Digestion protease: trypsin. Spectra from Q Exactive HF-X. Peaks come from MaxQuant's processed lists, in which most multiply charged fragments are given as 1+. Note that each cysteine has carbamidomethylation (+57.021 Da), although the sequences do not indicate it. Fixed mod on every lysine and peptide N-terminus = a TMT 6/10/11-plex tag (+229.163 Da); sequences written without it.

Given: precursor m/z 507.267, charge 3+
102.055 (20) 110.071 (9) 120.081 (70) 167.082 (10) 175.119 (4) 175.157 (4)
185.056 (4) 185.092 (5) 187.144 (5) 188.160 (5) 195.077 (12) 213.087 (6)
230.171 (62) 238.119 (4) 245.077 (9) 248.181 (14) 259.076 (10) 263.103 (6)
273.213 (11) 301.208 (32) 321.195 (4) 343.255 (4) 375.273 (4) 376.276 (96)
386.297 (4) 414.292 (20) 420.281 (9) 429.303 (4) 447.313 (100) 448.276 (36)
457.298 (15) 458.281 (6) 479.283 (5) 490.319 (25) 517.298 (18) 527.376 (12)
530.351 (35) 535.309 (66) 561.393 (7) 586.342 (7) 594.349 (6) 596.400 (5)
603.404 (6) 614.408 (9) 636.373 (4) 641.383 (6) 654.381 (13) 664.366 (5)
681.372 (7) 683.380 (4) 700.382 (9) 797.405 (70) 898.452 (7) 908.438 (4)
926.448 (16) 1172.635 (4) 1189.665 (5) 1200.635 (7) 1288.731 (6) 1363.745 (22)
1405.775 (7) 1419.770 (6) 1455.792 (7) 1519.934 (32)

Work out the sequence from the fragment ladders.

A neutral mass of 1518.779 Da follows from the precursor at m/z 507.267 with charge 3+.

The y ladder begins at 19.018 (water plus a proton) and is read from the C-terminus:
y1 376.276: +357.258 = K(+229.16)
y2 447.313: +71.037 = A
y3 594.349: +147.036 = M(+15.99)
Whole peptide (MH+) minus the last y ion: 925.44 = an open gap

Here is the b series, read from the N-terminus and starting from a proton (1.007):
b1 301.208: +300.201 = A with the terminal +229.16
b2 448.276: +147.068 = F
b3 535.309: +87.033 = S
b5 797.405: +262.096 = perhaps D + F, or M + M (order unknown)
b6 926.448: +129.043 = E
Difference between MH+ less water and the last b ion: 575.33 = an open gap

That gives AFS<gap 262.096>EM[Oxidation]AK; these steps do not settle the rest.

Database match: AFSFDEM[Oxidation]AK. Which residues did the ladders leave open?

FD weighs 262.095, for the gap of 262.096.
The whole peptide comes to 1518.779 Da, against 1518.779 measured.

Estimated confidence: almost certain, 99%
Explained peaks: {"102.055": "immonium E", "120.081": "immonium F", "230.171": "whole tag", "245.077": "int DE", "263.103": "int FD", "273.213": "a1", "301.208": "b1", "376.276": "y1", "420.281": "a2", "429.303": "y2-H2O", "447.313": "y2", "448.276": "b2", "517.298": "b3-H2O", "530.351": "y3-CH4SO", "535.309": "b3", "594.349": "y3", "664.366": "b4-H2O", "797.405": "b5", "898.452": "a6", "908.438": "b6-H2O", "926.448": "b6"}